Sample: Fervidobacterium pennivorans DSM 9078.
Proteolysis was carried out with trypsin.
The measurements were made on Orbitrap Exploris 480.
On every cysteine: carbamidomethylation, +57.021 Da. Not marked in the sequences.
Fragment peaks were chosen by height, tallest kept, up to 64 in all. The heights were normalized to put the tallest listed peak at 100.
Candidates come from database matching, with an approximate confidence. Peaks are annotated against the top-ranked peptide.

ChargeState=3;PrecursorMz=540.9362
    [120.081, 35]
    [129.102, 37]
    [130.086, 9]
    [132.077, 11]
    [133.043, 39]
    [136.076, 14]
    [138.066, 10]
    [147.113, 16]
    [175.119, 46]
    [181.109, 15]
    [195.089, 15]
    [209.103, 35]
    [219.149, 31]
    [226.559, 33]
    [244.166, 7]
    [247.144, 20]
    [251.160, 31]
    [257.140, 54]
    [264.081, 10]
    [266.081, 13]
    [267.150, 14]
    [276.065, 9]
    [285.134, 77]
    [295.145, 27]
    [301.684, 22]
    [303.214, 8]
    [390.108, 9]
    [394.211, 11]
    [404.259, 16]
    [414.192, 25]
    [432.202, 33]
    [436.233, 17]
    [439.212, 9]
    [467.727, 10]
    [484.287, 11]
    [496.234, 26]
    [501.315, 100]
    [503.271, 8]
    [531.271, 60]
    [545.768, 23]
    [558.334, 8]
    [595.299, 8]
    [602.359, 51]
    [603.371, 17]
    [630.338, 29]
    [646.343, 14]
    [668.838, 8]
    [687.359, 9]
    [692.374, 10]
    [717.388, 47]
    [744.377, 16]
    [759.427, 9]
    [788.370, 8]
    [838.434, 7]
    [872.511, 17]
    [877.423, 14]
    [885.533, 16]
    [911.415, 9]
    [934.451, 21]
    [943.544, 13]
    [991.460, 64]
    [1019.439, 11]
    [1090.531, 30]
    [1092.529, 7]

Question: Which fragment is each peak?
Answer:
* 175.119 = y1
* 303.214 = y2
* 404.259 = y3
* 501.315 = y4
* 251.160 = y4(2+)
* 602.359 = y5
* 301.684 = y5(2+)
* 717.388 = y6
* 877.423 = y7
* 439.212 = y7(2+)
* 467.727 = y8(2+)
* 991.460 = y9
* 496.234 = y9(2+)
* 1090.531 = y10
* 545.768 = y10(2+)
* 595.299 = y11(2+)
* 668.838 = y12(2+)
* 285.134 = b2
* 432.202 = b3
* 531.271 = b4
* 630.338 = b5
* 687.359 = b6
* 744.377 = b7
* 1019.439 = b9
* 484.287 = y4-NH3
* 414.192 = b3-H2O
* 257.140 = a2
* 219.149 = int(FV-CO)
* 247.144 = int(FV)
* 267.150 = int(FF-CO)
* 276.065 = int(CD)
* 295.145 = int(FF)
* 390.108 = int(GGCD)
* 394.211 = int(FFV)
* 120.081 = immonium F
* 133.043 = immonium C(cam)

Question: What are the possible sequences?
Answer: HFFVVGGCDTPTKR, 0.99

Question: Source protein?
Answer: Hydroxylamine reductase (hcp, H9UDV4), residues 281 to 294.

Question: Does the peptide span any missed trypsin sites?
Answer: 1, namely after K13.

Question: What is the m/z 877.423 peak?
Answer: The annotation at m/z 877.423 is y7, which stands for the last 7 residues (CDTPTKR), charge 1+.